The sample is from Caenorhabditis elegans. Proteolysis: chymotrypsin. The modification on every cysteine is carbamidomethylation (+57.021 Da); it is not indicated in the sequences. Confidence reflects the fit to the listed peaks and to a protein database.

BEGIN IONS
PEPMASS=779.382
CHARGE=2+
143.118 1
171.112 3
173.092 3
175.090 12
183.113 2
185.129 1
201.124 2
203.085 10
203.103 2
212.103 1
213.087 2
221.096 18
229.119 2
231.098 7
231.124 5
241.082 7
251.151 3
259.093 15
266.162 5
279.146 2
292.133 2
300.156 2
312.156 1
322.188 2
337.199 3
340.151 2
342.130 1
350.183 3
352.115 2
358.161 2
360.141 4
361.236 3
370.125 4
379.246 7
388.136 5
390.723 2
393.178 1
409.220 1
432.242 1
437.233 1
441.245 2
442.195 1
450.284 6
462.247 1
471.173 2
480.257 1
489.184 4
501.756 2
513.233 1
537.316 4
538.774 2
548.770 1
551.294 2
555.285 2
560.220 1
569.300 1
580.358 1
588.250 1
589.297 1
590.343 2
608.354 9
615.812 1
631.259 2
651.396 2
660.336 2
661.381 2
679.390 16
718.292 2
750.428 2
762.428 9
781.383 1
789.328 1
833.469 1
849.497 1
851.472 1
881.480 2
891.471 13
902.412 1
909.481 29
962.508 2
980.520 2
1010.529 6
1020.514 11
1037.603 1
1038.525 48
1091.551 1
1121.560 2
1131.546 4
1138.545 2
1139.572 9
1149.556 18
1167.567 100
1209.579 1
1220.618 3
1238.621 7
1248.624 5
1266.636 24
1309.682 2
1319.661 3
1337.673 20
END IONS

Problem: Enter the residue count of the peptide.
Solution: Number of residues: 15.

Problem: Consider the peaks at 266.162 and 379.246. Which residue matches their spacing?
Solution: That is a gap of 113.084, so it matches leucine or isoleucine (L/I) (residue mass 113.084).

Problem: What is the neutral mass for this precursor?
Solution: Evaluating 2 × (m/z − 1.00728) gives 1556.749 Da.

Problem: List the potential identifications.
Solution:
  KHLASAATEEEVAMA (99%)

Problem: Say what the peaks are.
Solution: 143.118 is int VA-CO; 171.112 is int VA; 173.092 is int AT; 185.129 is int LA; 201.124 is int EV-CO; 203.085 is y(2)-H2O; 203.103 is int TE-CO; 213.087 is int TE-H2O; 221.096 is y(2); 229.119 is int EV; 231.098 is int TE; 241.082 is int EE-H2O; 251.151 is int HL; 259.093 is int EE; 266.162 is b(2); 292.133 is y(3); 300.156 is int EVA; 322.188 is int HLA; 340.151 is int EEV-H2O; 342.130 is int TEE-H2O; 358.161 is int EEV; 360.141 is int TEE; 361.236 is b(3)-H2O; 370.125 is int EEE-H2O; 379.246 is b(3); 388.136 is int EEE; 390.723 is b(8)++; 409.220 is int HLAS; 450.284 is b(4); 489.184 is int TEEE; 537.316 is b(5); 580.358 is a(6); 590.343 is b(6)-H2O; 608.354 is b(6); 651.396 is a(7); 660.336 is b(13)-H2O++; 661.381 is b(7)-H2O; 679.390 is b(7); 762.428 is b(8)-H2O; 881.480 is a(9); 891.471 is b(9)-H2O; 909.481 is b(9); 1010.529 is a(10); 1020.514 is b(10)-H2O; 1038.525 is b(10); 1139.572 is a(11); 1149.556 is b(11)-H2O; 1167.567 is b(11); 1248.624 is b(12)-H2O; 1266.636 is b(12); 1309.682 is a(13); 1319.661 is b(13)-H2O; 1337.673 is b(13)